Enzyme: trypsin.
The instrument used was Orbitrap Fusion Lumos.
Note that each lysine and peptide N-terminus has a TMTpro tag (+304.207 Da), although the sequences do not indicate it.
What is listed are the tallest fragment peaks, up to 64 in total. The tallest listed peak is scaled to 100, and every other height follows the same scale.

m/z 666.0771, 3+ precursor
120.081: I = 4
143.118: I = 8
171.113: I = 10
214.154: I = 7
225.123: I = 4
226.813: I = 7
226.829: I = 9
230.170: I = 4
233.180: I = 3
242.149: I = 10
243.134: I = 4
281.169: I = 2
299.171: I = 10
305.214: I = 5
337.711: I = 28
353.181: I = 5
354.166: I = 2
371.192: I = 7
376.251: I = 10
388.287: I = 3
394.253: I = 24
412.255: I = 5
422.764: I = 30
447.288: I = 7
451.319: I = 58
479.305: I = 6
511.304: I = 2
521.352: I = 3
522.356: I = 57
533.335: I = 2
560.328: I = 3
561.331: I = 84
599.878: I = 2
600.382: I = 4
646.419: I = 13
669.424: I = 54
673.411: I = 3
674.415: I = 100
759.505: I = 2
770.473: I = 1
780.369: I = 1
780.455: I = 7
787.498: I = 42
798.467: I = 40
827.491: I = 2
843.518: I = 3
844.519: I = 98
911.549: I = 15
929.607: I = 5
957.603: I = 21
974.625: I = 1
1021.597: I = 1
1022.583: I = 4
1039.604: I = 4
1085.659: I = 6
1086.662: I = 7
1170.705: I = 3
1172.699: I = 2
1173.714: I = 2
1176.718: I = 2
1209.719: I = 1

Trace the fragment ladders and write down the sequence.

The 3+ precursor ion, m/z 666.0771, has neutral mass 1995.209 Da.

y ladder (C-terminus first), start = water + proton (19.018):
y1 451.319: +432.301 = K(+304.21)
y2 522.356: +71.037 = A
y3 669.424: +147.068 = F
y4 798.467: +129.043 = E
y5 911.549: +113.082 = L/I
y6 1039.604: +128.055 = Q
y8 1209.719: +170.115 = possibly A + V, or G + L/I
From the last y ion to the intact peptide (MH+): 786.50 = an unresolved gap

The b-ion series, read from the N-terminus, with a start of 1.007 (one proton):
b1 376.251: +375.244 = A with the terminal +304.21
b2 447.288: +71.037 = A
b3 561.331: +114.043 = N
b4 674.415: +113.084 = L/I
b5 787.498: +113.083 = L/I
b6 844.519: +57.021 = G
b7 957.603: +113.084 = L/I
b8 1085.659: +128.056 = Q

Spectrum assigned to AANIIGIQIEFAK (calc. 1995.201 Da). These steps cannot tell L from I.

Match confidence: confident, 99%
Matched peaks: 120.081 (imm F); 143.118 (int. IG-CO); 171.113 (int. IG); 214.154 (int. IQ-CO); 225.123 (int. IE-H2O); 242.149 (int. IQ); 243.134 (int. IE); 299.171 (int. ANI); 305.214 (intact tag); 353.181 (int. QIE-H2O); 371.192 (int. QIE); 376.251 (b1); 412.255 (int. ANII); 447.288 (b2); 451.319 (y1); 511.304 (y6-H2O++); 522.356 (y2); 533.335 (a3); 561.331 (b3); 646.419 (a4); 669.424 (y3); 674.415 (b4); 759.505 (a5); 770.473 (b5-NH3); 780.455 (y4-H2O); 787.498 (b5); 798.467 (y4); 827.491 (b6-NH3); 844.519 (b6); 911.549 (y5); 929.607 (a7); 957.603 (b7); 1021.597 (y6-H2O); 1022.583 (y6-NH3); 1039.604 (y6); 1085.659 (b8); 1086.662 (b8 M+1); 1209.719 (y8)